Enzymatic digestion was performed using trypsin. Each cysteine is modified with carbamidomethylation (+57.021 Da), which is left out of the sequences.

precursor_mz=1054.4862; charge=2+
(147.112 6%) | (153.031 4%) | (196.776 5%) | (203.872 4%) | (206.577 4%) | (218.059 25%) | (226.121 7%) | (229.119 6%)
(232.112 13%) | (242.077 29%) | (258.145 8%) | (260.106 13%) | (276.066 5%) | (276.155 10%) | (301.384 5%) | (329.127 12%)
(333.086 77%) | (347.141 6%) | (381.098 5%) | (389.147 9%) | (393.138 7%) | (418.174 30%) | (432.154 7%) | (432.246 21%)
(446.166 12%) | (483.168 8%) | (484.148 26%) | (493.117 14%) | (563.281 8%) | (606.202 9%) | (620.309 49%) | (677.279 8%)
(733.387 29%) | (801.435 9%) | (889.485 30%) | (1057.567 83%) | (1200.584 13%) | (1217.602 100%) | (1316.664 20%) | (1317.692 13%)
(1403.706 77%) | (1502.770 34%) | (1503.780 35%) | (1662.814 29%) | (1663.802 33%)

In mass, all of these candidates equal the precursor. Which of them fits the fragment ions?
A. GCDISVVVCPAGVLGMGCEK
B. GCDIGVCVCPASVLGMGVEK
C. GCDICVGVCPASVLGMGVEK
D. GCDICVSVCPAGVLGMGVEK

Candidate D: GCDICVSVCPAGVLGMGVEK. Ion matches (b and y): 6 for A, 10 for B, 13 for C and 17 for D.

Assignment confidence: secure
What each peak is:
ion	m/z
y12	1217.602
y11	1057.567
b3	333.086
y14	1403.706
y6	620.309
y15+i	1503.780
y15	1502.770
a4	418.174
y9	889.485
y16	1662.814
y7	733.387
b2	218.059
y4	432.246
y13	1316.664
internal CV	260.106
y12-NH3	1200.584
internal CV-CO	232.112
b4	446.166
internal CPA	329.127
y2	276.155
b5	606.202
internal CDI	389.147
y2-H2O	258.145
y5	563.281
internal PAG	226.121
internal CVS	347.141
internal DI	229.119
y1	147.112
internal CD	276.066